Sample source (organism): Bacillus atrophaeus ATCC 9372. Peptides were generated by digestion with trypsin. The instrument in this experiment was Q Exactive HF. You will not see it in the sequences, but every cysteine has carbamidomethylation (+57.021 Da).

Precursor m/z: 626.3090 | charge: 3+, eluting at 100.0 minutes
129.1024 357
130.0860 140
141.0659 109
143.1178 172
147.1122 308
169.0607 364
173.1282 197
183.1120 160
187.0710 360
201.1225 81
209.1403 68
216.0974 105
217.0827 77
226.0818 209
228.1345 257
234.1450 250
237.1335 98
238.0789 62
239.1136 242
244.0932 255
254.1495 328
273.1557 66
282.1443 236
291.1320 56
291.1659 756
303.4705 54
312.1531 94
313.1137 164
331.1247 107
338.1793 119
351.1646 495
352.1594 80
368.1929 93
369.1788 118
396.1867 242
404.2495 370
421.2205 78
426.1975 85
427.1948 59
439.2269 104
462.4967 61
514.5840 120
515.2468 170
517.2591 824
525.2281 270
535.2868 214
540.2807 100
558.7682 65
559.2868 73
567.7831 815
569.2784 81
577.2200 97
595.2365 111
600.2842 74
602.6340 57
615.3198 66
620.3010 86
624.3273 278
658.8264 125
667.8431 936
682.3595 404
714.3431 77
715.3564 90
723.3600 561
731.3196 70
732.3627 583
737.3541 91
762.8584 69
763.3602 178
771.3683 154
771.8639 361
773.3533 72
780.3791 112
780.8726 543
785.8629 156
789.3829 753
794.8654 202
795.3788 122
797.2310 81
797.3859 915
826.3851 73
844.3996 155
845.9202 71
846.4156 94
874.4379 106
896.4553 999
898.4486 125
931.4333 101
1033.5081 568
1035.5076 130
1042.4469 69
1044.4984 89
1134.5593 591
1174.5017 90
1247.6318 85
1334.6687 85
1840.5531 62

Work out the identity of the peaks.
y1 at 147.1122, y2 at 234.1450, y3 at 291.1659, y4 at 404.2495, y5 at 535.2868, y6 at 682.3595, y7 at 797.3859, y8 at 896.4553, y9 at 1033.5081, y9^2+ at 517.2591, y10 at 1134.5593, y10^2+ at 567.7831, y11 at 1247.6318, y11^2+ at 624.3273, y12 at 1334.6687, y12^2+ at 667.8431, y13^2+ at 732.3627, y14^2+ at 789.3829, y15^2+ at 845.9202, y16^2+ at 874.4379, b2 at 187.0710, b8 at 844.3996, y1-H2O at 129.1024, y1-NH3 at 130.0860, y3-H2O at 273.1557, y11-H2O^2+ at 615.3198, y12-H2O^2+ at 658.8264, y13-H2O^2+ at 723.3600, y14-H2O^2+ at 780.3791, y14-NH3^2+ at 780.8726, b2-H2O at 169.0607, b3-H2O at 282.1443, b4-H2O at 396.1867, b5-H2O at 525.2281, b8-H2O at 826.3851, precursor-H2O^3+ at 620.3010, int. SI-CO at 173.1282, int. SI-H2O at 183.1120, int. SI at 201.1225, int. HV-CO at 209.1403, int. NE-CO at 216.0974, int. ES at 217.0827, int. NE-H2O at 226.0818, int. LN at 228.1345, int. HV at 237.1335, int. TH at 239.1136, int. NE at 244.0932, int. NES-H2O at 313.1137, int. NES at 331.1247, int. THV at 338.1793, int. HVD at 352.1594, int. SITH at 439.2269, y15^2+ M+1 at 846.4156

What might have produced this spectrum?
EGLNESITHVDFMIGSK (very high, 99%)

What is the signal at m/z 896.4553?
The ion observed at m/z 896.4553 is y8. It represents the last 8 residues (VDFMIGSK), charge 1+.

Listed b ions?
b2 and b8.